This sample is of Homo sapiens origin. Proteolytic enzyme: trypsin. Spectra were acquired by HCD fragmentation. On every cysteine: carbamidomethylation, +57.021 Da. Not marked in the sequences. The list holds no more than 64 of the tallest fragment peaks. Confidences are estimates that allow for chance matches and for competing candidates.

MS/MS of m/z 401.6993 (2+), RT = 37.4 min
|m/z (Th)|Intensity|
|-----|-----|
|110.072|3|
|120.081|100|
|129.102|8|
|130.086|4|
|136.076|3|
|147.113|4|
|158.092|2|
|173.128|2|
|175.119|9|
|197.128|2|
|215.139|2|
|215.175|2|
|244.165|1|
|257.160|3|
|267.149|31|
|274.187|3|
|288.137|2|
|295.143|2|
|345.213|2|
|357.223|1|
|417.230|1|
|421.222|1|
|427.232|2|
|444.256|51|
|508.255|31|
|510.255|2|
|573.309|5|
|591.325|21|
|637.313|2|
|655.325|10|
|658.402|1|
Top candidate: FFSM[Oxidation]VR, firm
Mods: oxidation on M4
Formula: C37H55N9O9S
Calculated monoisotopic mass: 801.3843 Da
Share of listed intensity explained: 85%
Measured neutral mass: 801.384 Da
Explained peaks: {"175.119": "y1 +R", "274.187": "y2 +V", "421.222": "y3 +M[Oxidation]", "508.255": "y4 +S", "655.325": "y5 +F", "295.143": "b2 +FF", "158.092": "y1-NH3", "257.160": "y2-NH3", "357.223": "y3-CH4SO", "444.256": "y4-CH4SO", "591.325": "y5-CH4SO", "637.313": "y5-H2O", "267.149": "a2", "120.081": "immonium F"}